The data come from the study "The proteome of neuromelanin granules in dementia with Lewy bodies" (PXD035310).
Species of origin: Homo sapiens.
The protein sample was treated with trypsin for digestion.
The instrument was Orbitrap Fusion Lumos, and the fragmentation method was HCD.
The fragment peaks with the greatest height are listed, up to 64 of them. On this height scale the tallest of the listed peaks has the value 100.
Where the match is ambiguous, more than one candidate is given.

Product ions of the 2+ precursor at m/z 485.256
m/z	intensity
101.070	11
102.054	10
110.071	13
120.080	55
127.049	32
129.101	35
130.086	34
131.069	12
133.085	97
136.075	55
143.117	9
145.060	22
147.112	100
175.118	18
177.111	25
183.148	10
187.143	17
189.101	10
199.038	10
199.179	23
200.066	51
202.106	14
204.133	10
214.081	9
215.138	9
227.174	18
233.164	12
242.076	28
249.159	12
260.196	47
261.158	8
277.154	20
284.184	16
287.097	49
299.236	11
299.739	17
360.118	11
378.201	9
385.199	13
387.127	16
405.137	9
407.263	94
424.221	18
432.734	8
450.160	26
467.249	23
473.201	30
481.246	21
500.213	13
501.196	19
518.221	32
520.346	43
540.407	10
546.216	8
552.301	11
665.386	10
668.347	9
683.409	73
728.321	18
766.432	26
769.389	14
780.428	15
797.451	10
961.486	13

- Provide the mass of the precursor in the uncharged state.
  It is 968.497 Da, since (m/z − 1.00728) × 2 gives that value.

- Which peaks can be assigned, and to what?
  - 147.112: y1
- 260.196: y2
- 407.263: y3
- 520.346: y4
- 683.409: y5
- 797.451: y6
- 287.097: b2
- 450.160: b3
- 129.101: y1-H2O
- 130.086: y1-NH3
- 780.428: y6-NH3
- 546.216: b4-NH3
- 145.060: a1
- 233.164: int LF-CO
- 249.159: int YL-CO
- 261.158: int LF
- 277.154: int YL
- 424.221: int YLF
- 120.080: Imm-F
- 136.075: Imm-Y

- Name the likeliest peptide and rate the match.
  (+57.02)-DNYLFLK (confidence 0.85); alternatively something else (confidence 0.15)

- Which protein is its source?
  Protein-arginine deiminase type-2 (PADI2, Q9Y2J8), residues 316 to 322.

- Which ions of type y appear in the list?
  y1, y2, y3, y4, y5 and y6.

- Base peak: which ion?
  m/z 147.112 is y1: the last residue (K), charge 1+.